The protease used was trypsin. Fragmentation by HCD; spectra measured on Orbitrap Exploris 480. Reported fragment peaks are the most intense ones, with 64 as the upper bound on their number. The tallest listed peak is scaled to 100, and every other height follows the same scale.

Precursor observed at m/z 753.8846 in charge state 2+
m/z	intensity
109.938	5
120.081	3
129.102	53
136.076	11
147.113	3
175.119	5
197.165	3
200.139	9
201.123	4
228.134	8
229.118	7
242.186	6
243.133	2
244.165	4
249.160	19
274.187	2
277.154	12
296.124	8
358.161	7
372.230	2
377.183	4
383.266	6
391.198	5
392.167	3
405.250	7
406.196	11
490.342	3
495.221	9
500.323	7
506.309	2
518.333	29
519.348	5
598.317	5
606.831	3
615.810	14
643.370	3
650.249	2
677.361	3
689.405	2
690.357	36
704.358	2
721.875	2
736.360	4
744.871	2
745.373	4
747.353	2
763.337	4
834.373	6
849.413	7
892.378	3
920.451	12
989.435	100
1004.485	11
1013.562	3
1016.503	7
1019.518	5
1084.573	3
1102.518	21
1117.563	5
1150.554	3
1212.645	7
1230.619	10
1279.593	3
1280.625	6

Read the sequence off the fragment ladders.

The precursor has m/z 753.8846 and charge 2+, which gives a neutral mass of 1505.755 Da.

y-ion ladder, read starting at the C-terminus, from H2O plus a proton (19.018):
y1 175.119: +156.101 = R
y3 392.167: +217.048 = a gap, perhaps C(+57.02) + G
y5 650.249: +258.082 = maybe E + E
y6 763.337: +113.088 = L/I
y7 892.378: +129.041 = E
y8 989.435: +97.057 = P
y9 1102.518: +113.083 = L/I
y10 1230.619: +128.101 = K
Subtract the last y ion from the whole peptide (MH+): 276.14 = a gap, perhaps L/I + Y

b series from the N-terminal end, starting value H+ (1.007):
b2 277.154: +276.147 = a gap, perhaps L/I + Y
b3 405.250: +128.096 = K
b4 518.333: +113.083 = L/I

These steps get as far as <gap 276.147>KLPEL<gap 258.082><gap 217.048>R, leaving the gaps open. Mass does not tell L from I, so L stands for either.

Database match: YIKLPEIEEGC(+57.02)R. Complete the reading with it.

276.147 Da is YI, whose residues add up to 276.147.
258.082 Da is EE, whose residues add up to 258.085.
217.048 Da is GC(+57.02), whose residues add up to 217.052.
Peptide mass: 1505.755 Da (calculated).

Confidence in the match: 99%
Matched peaks: immonium Y (136.076), y1 (175.119), internal IK (242.186), internal EI (243.133), a2 (249.160), b2 (277.154), y3 (392.167), b3 (405.250), y8(2+) (495.221), b4-18 (500.323), b4 (518.333), y10(2+) (615.810), y5 (650.249), parent-17(2+) (745.373), y6 (763.337), y7 (892.378), y8 (989.435), y9 (1102.518), y10 (1230.619)